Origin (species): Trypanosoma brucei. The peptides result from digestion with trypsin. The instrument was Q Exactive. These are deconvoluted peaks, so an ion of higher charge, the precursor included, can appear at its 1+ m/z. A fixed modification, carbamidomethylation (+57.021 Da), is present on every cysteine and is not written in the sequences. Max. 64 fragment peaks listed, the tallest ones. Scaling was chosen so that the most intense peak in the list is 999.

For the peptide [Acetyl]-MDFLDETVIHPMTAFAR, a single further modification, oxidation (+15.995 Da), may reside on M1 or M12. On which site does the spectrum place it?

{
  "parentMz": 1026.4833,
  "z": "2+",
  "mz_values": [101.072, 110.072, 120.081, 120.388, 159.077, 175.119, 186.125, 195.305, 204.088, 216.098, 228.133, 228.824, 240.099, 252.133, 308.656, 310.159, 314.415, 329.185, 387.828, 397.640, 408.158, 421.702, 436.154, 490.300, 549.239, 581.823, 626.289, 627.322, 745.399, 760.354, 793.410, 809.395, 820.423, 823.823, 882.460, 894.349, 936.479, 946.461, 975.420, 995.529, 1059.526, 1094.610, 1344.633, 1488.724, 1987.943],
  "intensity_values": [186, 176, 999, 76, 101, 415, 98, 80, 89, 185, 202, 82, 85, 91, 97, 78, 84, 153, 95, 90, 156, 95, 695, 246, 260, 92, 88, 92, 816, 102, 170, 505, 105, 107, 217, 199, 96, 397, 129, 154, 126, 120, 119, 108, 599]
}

Agreement with b3 at 436.154, y7 at 809.395 and y8 at 946.461 is found for M12 but not for M1. It is on M12, making the peptide [Acetyl]-MDFLDETVIHPM[Oxidation]TAFAR.

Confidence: secure, 99%
Assigned peaks: 110.072: Imm-H, 120.081: Imm-F, 175.119: y1, 408.158: a3, 436.154: b3, 549.239: b4, 745.399: y7-CH4SO, 809.395: y7, 882.460: y15^2, 894.349: b7, 946.461: y8, 975.420: b8-H2O, 1059.526: y9, 1094.610: y10-CH4SO